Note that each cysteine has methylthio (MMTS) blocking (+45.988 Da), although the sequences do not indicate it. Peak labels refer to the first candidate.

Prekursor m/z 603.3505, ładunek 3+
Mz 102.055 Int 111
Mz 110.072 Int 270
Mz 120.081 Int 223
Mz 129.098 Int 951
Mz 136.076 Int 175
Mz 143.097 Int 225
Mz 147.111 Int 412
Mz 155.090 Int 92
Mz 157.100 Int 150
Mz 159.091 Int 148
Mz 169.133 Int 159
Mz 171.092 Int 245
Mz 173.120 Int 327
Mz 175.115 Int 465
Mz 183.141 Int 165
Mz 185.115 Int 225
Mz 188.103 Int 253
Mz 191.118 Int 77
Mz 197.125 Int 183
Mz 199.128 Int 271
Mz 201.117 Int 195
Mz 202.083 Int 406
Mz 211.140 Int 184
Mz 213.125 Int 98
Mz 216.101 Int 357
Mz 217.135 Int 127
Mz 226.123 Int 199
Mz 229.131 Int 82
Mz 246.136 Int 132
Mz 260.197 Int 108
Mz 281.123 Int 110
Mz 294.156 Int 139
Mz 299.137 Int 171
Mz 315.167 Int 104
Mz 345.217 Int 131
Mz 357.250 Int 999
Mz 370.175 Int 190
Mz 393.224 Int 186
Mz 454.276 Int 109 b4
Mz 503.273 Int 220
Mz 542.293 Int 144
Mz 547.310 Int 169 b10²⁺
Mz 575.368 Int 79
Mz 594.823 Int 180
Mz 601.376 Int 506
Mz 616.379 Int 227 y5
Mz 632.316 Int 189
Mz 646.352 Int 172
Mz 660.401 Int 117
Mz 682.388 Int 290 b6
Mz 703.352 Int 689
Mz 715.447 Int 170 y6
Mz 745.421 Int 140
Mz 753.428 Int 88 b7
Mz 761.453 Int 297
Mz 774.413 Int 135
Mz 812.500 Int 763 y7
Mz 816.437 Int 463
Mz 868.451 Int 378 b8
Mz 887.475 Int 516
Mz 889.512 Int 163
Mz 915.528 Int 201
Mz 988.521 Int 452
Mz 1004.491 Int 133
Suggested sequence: RTPVIDADKPVSLQLR - 90%
Calculated monoisotopic mass: 1807.0316 Da
Precursor error: -1.1 ppm
Backbone bonds with an ion: 7 of 15
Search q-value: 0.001
Protein: Dynein heavy chain, cytosolic (DYNC1H1, F1NKL4)
Position in protein: 127-142
Taxon: Gallus gallus
Precursor neutral mass: 1807.030 Da

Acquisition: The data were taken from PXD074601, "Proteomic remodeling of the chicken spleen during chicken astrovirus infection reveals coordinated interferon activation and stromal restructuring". Organism of origin: Gallus gallus. Experimental condition: strain: specific-pathogen-free White Leghorn; material: spleen; time: 4 days post-infection. The proteins had been digested by trypsin. Spectra from Q Exactive.